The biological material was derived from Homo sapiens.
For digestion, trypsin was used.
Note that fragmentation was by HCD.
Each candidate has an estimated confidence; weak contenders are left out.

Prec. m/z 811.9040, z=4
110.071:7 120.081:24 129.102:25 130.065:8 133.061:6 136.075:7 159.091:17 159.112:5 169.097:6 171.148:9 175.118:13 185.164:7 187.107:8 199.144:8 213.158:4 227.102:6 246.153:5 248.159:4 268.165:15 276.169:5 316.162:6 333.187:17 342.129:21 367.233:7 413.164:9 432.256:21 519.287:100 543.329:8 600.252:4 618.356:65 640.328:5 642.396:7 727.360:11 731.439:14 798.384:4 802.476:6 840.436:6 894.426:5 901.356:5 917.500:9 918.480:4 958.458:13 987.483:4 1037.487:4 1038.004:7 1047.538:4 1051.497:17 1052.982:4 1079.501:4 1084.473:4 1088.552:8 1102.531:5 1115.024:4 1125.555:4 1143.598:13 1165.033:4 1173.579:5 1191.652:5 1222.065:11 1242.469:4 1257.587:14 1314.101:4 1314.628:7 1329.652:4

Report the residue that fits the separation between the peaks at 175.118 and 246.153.
The interval measures 71.035 and matches alanine (A), residue mass 71.037.

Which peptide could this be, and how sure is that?
KFPAVVNC[Carbamidomethyl]TAIDWFHEWPEDALVSVSAR
Match confidence: secure

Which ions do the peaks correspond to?
y1+ at 175.12, y2+ at 246.15, y3+ at 333.19, y4+ at 432.26, y5+ at 519.29, y6+ at 618.36, y7+ at 731.44, y8+ at 802.48, y9+ at 917.50, y11+ at 1143.60, y14++ at 798.38, b2+ at 276.17, b5+ at 543.33, b6+ at 642.40, b10+ at 1088.55, b16++ at 958.46, b17++ at 1051.50, b20++ at 1222.07, b21++ at 1257.59, y3-NH3+ at 316.16, internal VS-CO at 159.11, internal PA at 169.10, internal VV-CO at 171.15, internal LV-CO at 185.16, internal VS at 187.11, internal VV at 199.14, internal LV at 213.16, internal PE at 227.10, internal PAV at 268.17, internal PED at 342.13, internal PAVV at 367.23, internal PEDA at 413.16, internal WFHE at 600.25, imm(H) at 110.07, imm(F) at 120.08, imm(W) at 159.09

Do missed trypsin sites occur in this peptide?
The sequence shows 1: after K1.